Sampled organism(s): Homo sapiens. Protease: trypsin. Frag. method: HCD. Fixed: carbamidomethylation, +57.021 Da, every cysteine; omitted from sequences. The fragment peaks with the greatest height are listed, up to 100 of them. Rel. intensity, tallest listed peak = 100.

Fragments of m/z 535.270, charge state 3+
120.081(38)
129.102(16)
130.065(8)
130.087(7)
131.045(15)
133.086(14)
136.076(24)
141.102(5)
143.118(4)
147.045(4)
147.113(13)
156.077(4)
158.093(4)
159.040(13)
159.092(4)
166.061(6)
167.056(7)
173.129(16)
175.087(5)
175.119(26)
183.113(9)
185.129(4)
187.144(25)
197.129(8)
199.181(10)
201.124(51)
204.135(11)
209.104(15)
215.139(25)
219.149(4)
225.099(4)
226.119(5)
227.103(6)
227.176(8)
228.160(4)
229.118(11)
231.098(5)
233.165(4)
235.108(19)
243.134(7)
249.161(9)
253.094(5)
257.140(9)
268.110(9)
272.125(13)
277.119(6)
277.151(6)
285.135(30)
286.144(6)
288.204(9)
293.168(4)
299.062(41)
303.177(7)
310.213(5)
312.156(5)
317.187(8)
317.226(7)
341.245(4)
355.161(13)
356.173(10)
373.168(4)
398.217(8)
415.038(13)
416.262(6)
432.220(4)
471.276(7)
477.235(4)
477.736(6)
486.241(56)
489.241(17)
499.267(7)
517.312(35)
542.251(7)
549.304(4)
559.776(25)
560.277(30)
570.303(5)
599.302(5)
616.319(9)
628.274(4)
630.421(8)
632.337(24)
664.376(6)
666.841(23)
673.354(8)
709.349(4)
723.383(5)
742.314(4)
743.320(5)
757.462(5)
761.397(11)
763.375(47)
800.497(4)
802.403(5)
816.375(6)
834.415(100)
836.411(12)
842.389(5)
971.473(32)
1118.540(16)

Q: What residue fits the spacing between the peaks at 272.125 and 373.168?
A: A residue mass of 101.048, that of threonine (T), matches the observed gap of 101.043.

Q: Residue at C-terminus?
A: R, arginine.

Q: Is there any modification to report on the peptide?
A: Yes, report carbamylation on the N-terminus.

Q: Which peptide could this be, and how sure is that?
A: [+43.0058]-DITLFHAMDTLQR, 0.99

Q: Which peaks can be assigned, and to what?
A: 120.081 is Imm-F; 131.045 is a1; 158.093 is y1-NH3; 159.040 is b1; 175.119 is y1; 187.144 is int(IT-CO); 197.129 is int(IT-H2O); 209.104 is int(HA); 215.139 is int(IT); 257.140 is int(FH-CO); 272.125 is b2; 285.135 is int(FH); 303.177 is y2; 355.161 is b3-H2O; 356.173 is int(FHA); 373.168 is b3; 398.217 is int(LFH); 416.262 is y3; 477.235 is y8-H2O^2+; 486.241 is y8^2+; 499.267 is int(TLFH); 517.312 is y4; 559.776 is y9^2+; 560.277 is y9^2+ M+1; 616.319 is y10^2+; 632.337 is y5; 666.841 is y11^2+; 723.383 is y12^2+; 763.375 is y6; 802.403 is prec^2+; 834.415 is y7; 971.473 is y8; 1118.540 is y9